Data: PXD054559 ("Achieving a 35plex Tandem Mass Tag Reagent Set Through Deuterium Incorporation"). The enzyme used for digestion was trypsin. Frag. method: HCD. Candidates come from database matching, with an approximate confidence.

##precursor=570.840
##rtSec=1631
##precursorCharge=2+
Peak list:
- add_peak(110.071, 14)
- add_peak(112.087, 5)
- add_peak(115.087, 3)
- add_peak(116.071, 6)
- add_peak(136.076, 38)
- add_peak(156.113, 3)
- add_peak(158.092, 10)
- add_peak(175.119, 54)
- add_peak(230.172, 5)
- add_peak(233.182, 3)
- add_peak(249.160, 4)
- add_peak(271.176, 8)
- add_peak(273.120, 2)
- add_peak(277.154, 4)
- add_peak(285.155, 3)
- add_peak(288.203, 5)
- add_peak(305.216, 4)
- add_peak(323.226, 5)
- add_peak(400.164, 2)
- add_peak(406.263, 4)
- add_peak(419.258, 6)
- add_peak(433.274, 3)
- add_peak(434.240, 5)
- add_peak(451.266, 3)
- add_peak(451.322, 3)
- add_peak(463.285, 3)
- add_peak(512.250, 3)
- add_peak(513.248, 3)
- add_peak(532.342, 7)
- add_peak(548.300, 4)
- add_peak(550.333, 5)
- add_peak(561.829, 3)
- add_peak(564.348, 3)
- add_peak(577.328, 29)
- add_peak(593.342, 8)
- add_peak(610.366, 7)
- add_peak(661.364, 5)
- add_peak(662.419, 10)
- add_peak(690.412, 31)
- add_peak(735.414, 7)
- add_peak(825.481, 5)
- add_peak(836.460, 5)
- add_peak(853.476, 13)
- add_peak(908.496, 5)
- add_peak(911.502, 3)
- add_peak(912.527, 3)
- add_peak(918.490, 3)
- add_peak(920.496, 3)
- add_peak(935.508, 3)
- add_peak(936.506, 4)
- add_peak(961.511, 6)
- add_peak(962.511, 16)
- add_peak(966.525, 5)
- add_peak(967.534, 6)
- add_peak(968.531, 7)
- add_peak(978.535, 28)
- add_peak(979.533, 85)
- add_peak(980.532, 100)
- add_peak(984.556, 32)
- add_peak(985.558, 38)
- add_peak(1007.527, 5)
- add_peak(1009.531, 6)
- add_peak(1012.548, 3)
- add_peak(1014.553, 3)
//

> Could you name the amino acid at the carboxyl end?
Arginine, written R.

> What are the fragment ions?
175.119 is y1; 288.203 is y2; 451.266 is y3; 564.348 is y4; 735.414 is y6; 406.263 is b1; 463.285 is b2; 577.328 is b3; 690.412 is b4; 853.476 is b5; 158.092 is y1-NH3; 271.176 is y2-NH3; 434.240 is y3-NH3; 661.364 is y5-NH3; 662.419 is a4; 825.481 is a5; 561.829 is prec-H2O²⁺; 285.155 is int(GNL); 112.087 is imm(R-NH3); 136.076 is imm(Y); 305.216 is intact tag

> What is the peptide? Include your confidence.
[+304.2071]-TGNLYLR (0.99)

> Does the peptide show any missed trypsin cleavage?
None were missed.

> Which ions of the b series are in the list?
b1, b2, b3, b4 and b5.